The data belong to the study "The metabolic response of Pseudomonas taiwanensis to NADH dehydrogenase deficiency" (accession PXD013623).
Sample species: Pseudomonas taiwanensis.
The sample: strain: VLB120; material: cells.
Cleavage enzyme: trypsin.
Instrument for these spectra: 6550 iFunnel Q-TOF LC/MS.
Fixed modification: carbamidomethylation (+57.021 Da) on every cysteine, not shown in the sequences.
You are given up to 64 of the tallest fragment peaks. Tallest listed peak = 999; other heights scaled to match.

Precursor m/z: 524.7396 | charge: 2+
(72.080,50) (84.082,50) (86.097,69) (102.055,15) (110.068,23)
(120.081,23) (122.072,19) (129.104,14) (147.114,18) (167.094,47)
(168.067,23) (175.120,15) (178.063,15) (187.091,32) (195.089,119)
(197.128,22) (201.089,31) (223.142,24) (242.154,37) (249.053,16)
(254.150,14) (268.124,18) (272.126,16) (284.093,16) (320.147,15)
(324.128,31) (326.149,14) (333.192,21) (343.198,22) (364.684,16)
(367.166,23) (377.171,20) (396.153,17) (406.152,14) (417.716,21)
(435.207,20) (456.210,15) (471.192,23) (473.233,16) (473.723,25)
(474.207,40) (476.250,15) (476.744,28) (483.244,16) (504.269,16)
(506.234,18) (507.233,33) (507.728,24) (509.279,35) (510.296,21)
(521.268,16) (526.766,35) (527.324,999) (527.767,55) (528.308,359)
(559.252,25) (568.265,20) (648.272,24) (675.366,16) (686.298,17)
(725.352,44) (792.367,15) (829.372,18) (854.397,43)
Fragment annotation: 175.12 (y1 +R), 333.19 (y3 +TG), 521.27 (y5 +ST), 725.35 (y7 +FG), 854.40 (y8 +E), 195.09 (b2 +GH), 324.13 (b3 +E), 471.19 (b4 +F), 167.09 (a2), 102.06 (imm(E)), 120.08 (imm(F))
Candidate: GHEFGSTTGR
Estimated confidence: 90%
Runners-up: none found
Mods: none | Elemental formula: C43H65N15O16 | Theoretical neutral mass: 1047.4734 Da | Share of listed intensity explained: 13% | Cleavages seen: 6 of 9 | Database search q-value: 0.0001 | Protein match: Adenylosuccinate synthetase (purA, A0ABR6V2R2) | Residues the ladder does not order: G1-H2, S6-T7, T8-G9